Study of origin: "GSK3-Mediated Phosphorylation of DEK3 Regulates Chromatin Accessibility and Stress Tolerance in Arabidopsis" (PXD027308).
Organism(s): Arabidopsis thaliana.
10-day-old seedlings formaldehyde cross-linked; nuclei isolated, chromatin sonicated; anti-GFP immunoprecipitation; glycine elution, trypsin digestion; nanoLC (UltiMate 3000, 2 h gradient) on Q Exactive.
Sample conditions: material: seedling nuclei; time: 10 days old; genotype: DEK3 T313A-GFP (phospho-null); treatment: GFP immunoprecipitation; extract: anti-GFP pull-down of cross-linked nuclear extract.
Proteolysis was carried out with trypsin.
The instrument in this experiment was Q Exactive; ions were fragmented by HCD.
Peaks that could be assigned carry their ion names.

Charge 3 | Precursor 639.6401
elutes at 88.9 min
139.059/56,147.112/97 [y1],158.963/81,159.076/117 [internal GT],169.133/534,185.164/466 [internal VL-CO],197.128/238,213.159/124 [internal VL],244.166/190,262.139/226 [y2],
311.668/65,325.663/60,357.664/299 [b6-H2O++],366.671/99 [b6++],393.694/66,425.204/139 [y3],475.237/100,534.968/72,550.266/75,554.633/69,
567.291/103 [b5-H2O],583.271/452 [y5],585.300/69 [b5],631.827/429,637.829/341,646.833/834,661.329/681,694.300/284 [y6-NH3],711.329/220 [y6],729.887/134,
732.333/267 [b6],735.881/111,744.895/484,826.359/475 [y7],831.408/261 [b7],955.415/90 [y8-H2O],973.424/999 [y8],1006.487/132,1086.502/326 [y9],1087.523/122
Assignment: EKVNNM[Oxidation]VLFDQGTYDK
Confidence in the match: 99%
Modifications: oxidation on M6 | Formula: C83H129N21O29S | Precursor error: -0.1 ppm | Explained intensity: 51% | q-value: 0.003 | Precursor neutral mass: 1915.898 Da | Stretches of unproven order: E1-N5, G12-T13